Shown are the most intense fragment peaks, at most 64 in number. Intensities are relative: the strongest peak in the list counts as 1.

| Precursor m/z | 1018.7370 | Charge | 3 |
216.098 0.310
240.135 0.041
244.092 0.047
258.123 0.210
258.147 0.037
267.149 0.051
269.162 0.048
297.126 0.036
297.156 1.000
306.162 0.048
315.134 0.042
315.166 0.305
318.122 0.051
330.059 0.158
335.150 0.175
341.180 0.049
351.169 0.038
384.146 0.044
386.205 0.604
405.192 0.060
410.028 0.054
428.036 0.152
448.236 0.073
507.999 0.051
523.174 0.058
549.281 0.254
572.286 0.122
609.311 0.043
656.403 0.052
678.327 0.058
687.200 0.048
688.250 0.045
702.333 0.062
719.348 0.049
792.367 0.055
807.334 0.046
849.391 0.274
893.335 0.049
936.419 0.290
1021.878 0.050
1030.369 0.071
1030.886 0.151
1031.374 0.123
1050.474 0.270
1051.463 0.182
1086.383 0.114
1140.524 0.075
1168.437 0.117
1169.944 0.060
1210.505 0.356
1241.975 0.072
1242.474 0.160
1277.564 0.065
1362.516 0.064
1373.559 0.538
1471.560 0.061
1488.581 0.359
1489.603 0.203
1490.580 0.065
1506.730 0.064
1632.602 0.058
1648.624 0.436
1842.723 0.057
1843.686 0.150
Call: (+57.02)-ASVAWFFEGC(+57.02)GHC(+57.02)DYC(+57.02)NSGNETLC(+57.02)R (confidence 70%)
Observed mass: 3053.189 Da
Explained peaks: b3-18 = 297.156, b4 = 386.205, y11 = 1373.559, y13 = 1648.624, y12 = 1488.581, y10 = 1210.505, b2 = 216.098, b3 = 315.166, y8 = 936.419, y7 = 849.391, y9 = 1050.474, y4 = 549.281, internal-AW = 258.123, y2 = 335.150, y20^2 M+1 = 1242.474, b5 = 572.286, y19^2 = 1168.437, y18-17^2 = 1086.383, y3 = 448.236, y20^2 = 1241.975, y17^2 = 1030.369, y12-17 = 1471.560, internal-AWF = 405.192, y5 = 678.327, y15 = 1842.723, y6 = 792.367, y2-17 = 318.122, y17-17^2 = 1021.878, y14^2 = 893.335, b6 = 719.348, internal-NE = 244.092, internal-SVA-18 = 240.135, internal-SVA = 258.147

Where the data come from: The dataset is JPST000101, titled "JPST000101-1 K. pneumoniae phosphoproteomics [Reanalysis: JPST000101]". This one is from Klebsiella pneumoniae. Sample conditions: extract: phosphopeptide enrichment. Digestion was done with trypsin. Run on TripleTOF 5600.